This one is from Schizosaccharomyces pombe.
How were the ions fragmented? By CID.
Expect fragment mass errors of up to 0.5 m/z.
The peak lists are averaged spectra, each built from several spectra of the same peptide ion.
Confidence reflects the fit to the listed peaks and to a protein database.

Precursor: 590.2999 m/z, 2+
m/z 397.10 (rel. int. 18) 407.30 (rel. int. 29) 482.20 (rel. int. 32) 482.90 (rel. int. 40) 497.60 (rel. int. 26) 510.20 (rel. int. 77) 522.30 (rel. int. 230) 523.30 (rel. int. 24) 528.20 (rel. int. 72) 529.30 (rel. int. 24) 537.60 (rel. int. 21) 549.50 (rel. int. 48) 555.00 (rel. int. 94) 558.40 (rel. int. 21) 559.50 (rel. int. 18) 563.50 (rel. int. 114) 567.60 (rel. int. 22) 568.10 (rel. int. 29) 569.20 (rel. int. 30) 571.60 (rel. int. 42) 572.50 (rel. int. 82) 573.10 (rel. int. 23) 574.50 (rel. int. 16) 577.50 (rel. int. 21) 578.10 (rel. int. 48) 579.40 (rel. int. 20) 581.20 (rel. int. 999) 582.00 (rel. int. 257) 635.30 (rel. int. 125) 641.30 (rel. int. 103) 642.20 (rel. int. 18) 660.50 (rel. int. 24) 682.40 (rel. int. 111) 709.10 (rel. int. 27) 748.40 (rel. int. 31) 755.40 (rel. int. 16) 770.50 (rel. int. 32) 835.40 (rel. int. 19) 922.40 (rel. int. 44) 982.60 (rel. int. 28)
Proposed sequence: QESSLIDLM(ox)K (confidence 0.99)
Source protein: Probable ADP-ribosylation factor-binding protein C1F3.05 (SPAC1F3.05, Q10410) | Position in protein: 329-338 | Organism: Schizosaccharomyces pombe | Residues whose order the peaks leave open: Q1-E2, L8-K10
Annotation:
m/z 397.10 (rel. int. 18)[none] 407.30 (rel. int. 29)[y3] 482.20 (rel. int. 32)[none] 482.90 (rel. int. 40)[none] 497.60 (rel. int. 26)[none] 510.20 (rel. int. 77)[none] 522.30 (rel. int. 230)[y4] 523.30 (rel. int. 24)[y4 isotope] 528.20 (rel. int. 72)[b5-NH3] 529.30 (rel. int. 24)[b5-NH3 isotope] 537.60 (rel. int. 21)[none] 549.50 (rel. int. 48)[none] 555.00 (rel. int. 94)[none] 558.40 (rel. int. 21)[none] 559.50 (rel. int. 18)[none] 563.50 (rel. int. 114)[none] 567.60 (rel. int. 22)[none] 568.10 (rel. int. 29)[none] 569.20 (rel. int. 30)[none] 571.60 (rel. int. 42)[none] 572.50 (rel. int. 82)[none] 573.10 (rel. int. 23)[none] 574.50 (rel. int. 16)[none] 577.50 (rel. int. 21)[none] 578.10 (rel. int. 48)[none] 579.40 (rel. int. 20)[none] 581.20 (rel. int. 999)[parent-H2O^2] 582.00 (rel. int. 257)[none] 635.30 (rel. int. 125)[y5] 641.30 (rel. int. 103)[b6-NH3] 642.20 (rel. int. 18)[b6-NH3 isotope] 660.50 (rel. int. 24)[none] 682.40 (rel. int. 111)[none] 709.10 (rel. int. 27)[none] 748.40 (rel. int. 31)[y6] 755.40 (rel. int. 16)[b7-H2O] 770.50 (rel. int. 32)[none] 835.40 (rel. int. 19)[none] 922.40 (rel. int. 44)[y8] 982.60 (rel. int. 28)[none]